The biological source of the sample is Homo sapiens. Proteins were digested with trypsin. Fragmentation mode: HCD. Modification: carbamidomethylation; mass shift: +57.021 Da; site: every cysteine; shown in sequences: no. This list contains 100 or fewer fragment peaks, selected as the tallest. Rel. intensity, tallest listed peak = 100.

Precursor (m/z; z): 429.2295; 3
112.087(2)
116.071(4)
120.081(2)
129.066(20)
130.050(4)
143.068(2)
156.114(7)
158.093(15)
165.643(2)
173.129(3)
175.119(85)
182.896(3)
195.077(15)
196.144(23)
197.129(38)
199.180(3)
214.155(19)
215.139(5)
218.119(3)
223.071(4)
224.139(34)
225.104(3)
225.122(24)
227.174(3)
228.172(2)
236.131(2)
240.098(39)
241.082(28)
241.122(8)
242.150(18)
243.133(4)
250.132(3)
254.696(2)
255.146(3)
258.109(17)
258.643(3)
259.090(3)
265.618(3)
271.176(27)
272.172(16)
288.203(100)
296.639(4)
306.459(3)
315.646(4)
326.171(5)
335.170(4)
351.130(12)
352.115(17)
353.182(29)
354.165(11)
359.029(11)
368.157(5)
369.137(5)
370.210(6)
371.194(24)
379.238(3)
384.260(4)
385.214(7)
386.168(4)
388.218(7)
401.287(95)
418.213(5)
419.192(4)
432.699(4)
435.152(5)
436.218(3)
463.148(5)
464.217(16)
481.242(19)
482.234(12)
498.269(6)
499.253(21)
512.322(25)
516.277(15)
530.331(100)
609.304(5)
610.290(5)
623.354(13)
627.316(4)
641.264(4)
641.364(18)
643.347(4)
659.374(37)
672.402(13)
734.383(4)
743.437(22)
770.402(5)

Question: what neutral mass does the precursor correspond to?
It comes to 1284.667 Da, via (m/z − 1.00728) × 3.

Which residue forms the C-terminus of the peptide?
Arginine, R.

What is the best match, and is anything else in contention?
QLEQQEEILR (high, 99%)

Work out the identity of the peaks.
175.12 -> y(1), 288.20 -> y(2), 401.29 -> y(3), 530.33 -> y(4), 659.37 -> y(5), 242.15 -> b(2), 371.19 -> b(3), 499.25 -> b(4), 627.32 -> b(5), 158.09 -> y(1)-NH3, 271.18 -> y(2)-NH3, 384.26 -> y(3)-NH3, 512.32 -> y(4)-H2O, 641.36 -> y(5)-H2O, 770.40 -> y(6)-NH3, 385.21 -> y(6)-H2O(2+), 224.14 -> b(2)-H2O, 225.12 -> b(2)-NH3, 353.18 -> b(3)-H2O, 354.17 -> b(3)-NH3, 481.24 -> b(4)-H2O, 609.30 -> b(5)-H2O, 610.29 -> b(5)-NH3, 214.16 -> a(2), 199.18 -> IL-CO internal, 215.14 -> LE-CO internal, 227.17 -> IL internal, 240.10 -> EQ-H2O internal, 243.13 -> LE internal, 258.11 -> EQ internal, 368.16 -> EQQ-H2O internal, 386.17 -> EQQ internal, 112.09 -> R-NH3 immonium

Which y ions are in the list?
y1, y2, y3, y4 and y5.